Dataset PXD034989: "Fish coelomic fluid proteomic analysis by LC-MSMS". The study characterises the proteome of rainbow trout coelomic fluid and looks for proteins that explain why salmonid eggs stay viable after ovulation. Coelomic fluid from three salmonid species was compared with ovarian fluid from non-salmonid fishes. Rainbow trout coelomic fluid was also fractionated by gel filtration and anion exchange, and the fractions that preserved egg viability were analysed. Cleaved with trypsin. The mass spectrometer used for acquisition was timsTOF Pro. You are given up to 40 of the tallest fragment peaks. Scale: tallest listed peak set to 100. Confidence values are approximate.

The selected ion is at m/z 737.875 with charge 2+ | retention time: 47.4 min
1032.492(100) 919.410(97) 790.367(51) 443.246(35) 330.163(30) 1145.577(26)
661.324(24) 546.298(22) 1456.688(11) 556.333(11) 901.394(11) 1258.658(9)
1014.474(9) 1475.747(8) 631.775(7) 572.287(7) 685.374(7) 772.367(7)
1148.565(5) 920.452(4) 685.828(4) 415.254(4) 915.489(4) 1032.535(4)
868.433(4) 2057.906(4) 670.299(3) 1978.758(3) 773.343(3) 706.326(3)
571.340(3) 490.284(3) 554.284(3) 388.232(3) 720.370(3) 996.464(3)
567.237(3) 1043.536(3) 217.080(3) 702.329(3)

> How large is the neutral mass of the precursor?
Mass (neutral) 1473.735 Da, computed as (m/z − 1.00728) × 2.

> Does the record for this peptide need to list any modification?
No, there is none to report.

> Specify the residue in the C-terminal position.
Arginine (R)

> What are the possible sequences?
TDIILEEDGTVNR (0.99)

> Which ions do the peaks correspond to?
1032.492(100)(y9) 919.410(97)(y8) 790.367(51)(y7) 443.246(35)(b4) 330.163(30)(b3) 1145.577(26)(y10)
661.324(24)(y6) 546.298(22)(y5) 1456.688(11)(?) 556.333(11)(b5) 901.394(11)(y8-H2O) 1258.658(9)(y11)
1014.474(9)(y9-H2O) 1475.747(8)(?) 631.775(7)(?) 572.287(7)(?) 685.374(7)(b6) 772.367(7)(?)
1148.565(5)(?) 920.452(4)(?) 685.828(4)(?) 415.254(4)(a4) 915.489(4)(?) 1032.535(4)(?)
868.433(4)(?) 2057.906(4)(?) 670.299(3)(?) 1978.758(3)(?) 773.343(3)(y7-NH3) 706.326(3)(?)
571.340(3)(?) 490.284(3)(?) 554.284(3)(?) 388.232(3)(y3) 720.370(3)(?) 996.464(3)(?)
567.237(3)(?) 1043.536(3)(?) 217.080(3)(b2) 702.329(3)(?)

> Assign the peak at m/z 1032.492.
m/z 1032.492 represents y9, namely the last 9 residues (LEEDGTVNR), charge 1+.

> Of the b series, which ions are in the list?
b2, b3, b4, b5 and b6.

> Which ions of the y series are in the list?
y3, y5, y6, y7, y8, y9, y10 and y11.